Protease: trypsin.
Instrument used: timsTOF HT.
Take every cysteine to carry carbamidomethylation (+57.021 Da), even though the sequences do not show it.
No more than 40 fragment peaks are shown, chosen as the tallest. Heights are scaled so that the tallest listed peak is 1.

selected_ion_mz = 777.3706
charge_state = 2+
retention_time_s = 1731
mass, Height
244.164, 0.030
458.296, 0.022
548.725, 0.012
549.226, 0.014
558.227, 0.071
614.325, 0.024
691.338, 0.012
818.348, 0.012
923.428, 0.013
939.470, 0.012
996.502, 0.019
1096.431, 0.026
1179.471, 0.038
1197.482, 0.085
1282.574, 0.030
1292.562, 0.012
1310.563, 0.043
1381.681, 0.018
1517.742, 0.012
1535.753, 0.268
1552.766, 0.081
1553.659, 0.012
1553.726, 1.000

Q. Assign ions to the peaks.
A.
* 244.164 = y(2)
* 458.296 = y(4)
* 996.502 = y(8)
* 1381.681 = y(11)
* 691.338 = y(11)++
* 558.227 = b(5)
* 818.348 = b(7)
* 1096.431 = b(9)
* 548.725 = b(9)++
* 1197.482 = b(10)
* 1310.563 = b(11)
* 1179.471 = b(10)-H2O
* 1292.562 = b(11)-H2O
* 1282.574 = a(11)
* 1553.726 = prec
* 549.226 = b(9)++ M+1

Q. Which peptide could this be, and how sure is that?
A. GDRNDPYYDTIPK
Probability: 0.99

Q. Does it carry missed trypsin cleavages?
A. The missed-cleavage count is 1, with no cut after R3.

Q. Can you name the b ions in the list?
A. b5, b7, b9, b10 and b11.

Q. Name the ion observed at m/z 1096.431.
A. The ion observed at m/z 1096.431 is b(9). It represents the first 9 residues (GDRNDPYYD), charge 1+.